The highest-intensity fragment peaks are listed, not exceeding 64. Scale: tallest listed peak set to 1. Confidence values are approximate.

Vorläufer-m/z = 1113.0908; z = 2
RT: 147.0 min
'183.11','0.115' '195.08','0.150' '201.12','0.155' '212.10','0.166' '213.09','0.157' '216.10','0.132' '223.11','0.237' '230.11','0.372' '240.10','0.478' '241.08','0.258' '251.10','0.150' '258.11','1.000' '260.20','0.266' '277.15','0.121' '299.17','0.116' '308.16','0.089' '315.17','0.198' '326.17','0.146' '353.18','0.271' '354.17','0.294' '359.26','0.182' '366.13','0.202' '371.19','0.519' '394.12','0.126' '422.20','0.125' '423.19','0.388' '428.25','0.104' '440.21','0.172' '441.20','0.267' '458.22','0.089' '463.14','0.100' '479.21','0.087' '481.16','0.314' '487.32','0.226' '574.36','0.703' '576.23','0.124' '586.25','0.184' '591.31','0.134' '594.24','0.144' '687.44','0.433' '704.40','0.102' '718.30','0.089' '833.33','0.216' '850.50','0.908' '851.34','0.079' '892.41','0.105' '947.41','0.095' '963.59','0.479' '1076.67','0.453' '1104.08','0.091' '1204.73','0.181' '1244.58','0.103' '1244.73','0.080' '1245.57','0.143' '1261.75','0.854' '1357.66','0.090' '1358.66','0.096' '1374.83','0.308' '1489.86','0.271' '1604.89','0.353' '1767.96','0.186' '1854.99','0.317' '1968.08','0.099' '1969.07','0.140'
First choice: QEISYDDLGQLIYLSQVLK
How sure: 99%
Modified residues: none
Chemical formula: C101H161N23O33
Precursor error: +1.9 ppm
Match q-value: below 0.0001
From protein: Cholesterol 24-hydroxylase (LOC127367917, A0A8C4HU88)
Species: Dicentrarchus labrax
Residues the ladder does not order: Q1-E2, L18-K19
Peak labels: b2 (258.11); y7 (850.50); y11 (1261.75); y5 (574.36); b3 (371.19); y8 (963.59); b2-H2O (240.10); y9 (1076.67); y6 (687.44); a2 (230.11); y14 (1604.89); y16 (1854.99); internal SYDD (481.16); y12 (1374.83); b3-NH3 (354.17); b3-H2O (353.18); y13 (1489.86); b4-NH3 (441.20); y2 (260.20); b2-NH3 (241.08); internal SY-CO (223.11); y4 (487.32); b7-H2O (833.33); internal SYD (366.13); internal SQV (315.17); y15 (1767.96); y3 (359.26); y10 (1204.73); b4-H2O (440.21); internal IS (201.12); internal SY (251.10); b11-NH3 (1245.57); y17 iso1 (1969.07); internal SQ (216.10); internal YDD (394.12); internal IY (277.15); internal LGQ (299.17); internal IS-H2O (183.11); internal LSQV (428.25); b11-H2O (1244.58); y17 (1968.08); b12-H2O iso1 (1358.66); b8-NH3 (947.41); precursor-H2O^2+ (1104.08); b12-H2O (1357.66); b6-H2O (718.30); b4 (458.22); internal ISYD (479.21); y11-NH3 (1244.73); b7 (851.34)

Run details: The sample was prepared from Dicentrarchus labrax. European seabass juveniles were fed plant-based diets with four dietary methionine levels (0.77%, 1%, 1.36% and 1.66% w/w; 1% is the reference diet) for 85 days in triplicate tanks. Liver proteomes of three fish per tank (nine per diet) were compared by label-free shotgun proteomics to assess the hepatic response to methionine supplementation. Conditions of this sample: material: liver; time: 85 days of feeding. Cleavage enzyme: trypsin. Run on Q Exactive.